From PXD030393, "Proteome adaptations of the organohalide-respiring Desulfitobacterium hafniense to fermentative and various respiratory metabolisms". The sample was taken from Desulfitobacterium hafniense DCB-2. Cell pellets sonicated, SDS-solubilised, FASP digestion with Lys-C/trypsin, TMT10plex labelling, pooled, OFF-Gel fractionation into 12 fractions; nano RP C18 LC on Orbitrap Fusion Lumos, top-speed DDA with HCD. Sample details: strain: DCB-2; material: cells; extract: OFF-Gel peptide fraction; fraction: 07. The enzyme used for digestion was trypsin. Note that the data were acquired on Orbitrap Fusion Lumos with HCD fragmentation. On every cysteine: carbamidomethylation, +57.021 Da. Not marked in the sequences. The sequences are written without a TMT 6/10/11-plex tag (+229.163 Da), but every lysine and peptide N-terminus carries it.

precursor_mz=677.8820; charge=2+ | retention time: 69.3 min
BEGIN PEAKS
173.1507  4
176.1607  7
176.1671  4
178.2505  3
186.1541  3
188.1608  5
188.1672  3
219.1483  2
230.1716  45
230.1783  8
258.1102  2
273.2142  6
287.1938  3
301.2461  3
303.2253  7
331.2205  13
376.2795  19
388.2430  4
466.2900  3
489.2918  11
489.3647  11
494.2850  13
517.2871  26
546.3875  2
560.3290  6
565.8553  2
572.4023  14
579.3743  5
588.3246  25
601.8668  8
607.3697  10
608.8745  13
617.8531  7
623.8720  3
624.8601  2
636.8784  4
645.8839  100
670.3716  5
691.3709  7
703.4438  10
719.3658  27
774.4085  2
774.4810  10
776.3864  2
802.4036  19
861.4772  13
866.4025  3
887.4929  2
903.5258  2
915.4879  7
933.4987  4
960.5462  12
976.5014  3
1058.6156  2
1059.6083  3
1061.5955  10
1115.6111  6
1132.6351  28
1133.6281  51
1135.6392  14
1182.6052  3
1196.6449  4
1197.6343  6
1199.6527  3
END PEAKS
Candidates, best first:
- TGEAMM(+15.99)IK - confident
Modifications: oxidation on M6 | Calculated monoisotopic mass: 1353.7402 Da | Error: +6.8 ppm | Backbone bonds with an ion: 7 of 7 | Neutral mass: 1353.749 Da
Peak annotations: {"y1": 376.2795, "y2": 489.3647, "b1": 331.2205, "b2": 388.2430, "b3": 517.2871, "b4": 588.3246, "b5": 719.3658, "b6": 866.4025, "y3-CH4SO": 572.4023, "y4-CH4SO": 703.4438, "y5-CH4SO": 774.4810, "y6-CH4SO": 903.5258, "y7-CH4SO": 960.5462, "b6-CH4SO": 802.4036, "b7-CH4SO": 915.4879, "a1": 303.2253, "a3": 489.2918, "a4": 560.3290, "a5": 691.3709, "precursor-CH4SO++": 645.8839, "internal GEA": 258.1102, "intact tag": 230.1716}